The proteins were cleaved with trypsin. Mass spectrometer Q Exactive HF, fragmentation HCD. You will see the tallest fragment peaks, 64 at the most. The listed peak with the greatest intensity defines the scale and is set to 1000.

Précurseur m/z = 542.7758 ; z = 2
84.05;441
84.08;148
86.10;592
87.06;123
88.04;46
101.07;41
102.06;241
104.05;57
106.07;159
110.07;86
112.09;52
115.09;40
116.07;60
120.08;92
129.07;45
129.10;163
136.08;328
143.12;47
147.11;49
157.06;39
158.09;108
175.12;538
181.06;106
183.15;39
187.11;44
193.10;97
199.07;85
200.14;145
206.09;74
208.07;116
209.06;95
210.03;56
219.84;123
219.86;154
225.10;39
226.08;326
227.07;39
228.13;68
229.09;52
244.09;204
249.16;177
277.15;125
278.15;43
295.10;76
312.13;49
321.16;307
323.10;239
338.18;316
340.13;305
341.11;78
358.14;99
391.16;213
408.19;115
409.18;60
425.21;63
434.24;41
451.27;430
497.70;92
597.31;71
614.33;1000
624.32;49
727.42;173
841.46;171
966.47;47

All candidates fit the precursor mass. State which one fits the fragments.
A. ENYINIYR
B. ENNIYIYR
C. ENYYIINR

B: ENNIYIYR. Matched b and y fragment ions: 5 for A, 8 for B and 3 for C.

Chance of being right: 0.99
Explained peaks: 175.12 y1, 338.18 y2, 451.27 y3, 614.33 y4, 727.42 y5, 841.46 y6, 244.09 b2, 358.14 b3, 158.09 y1-NH3, 321.16 y2-NH3, 434.24 y3-NH3, 226.08 b2-H2O, 227.07 b2-NH3, 340.13 b3-H2O, 341.11 b3-NH3, 102.06 a1, 200.14 NI-CO internal, 228.13 NI internal, 229.09 NN internal, 249.16 IY-CO internal, 277.15 IY internal, 84.05 imm(E-H2O), 86.10 imm(L/I), 87.06 imm(N), 112.09 imm(R-NH3), 136.08 imm(Y)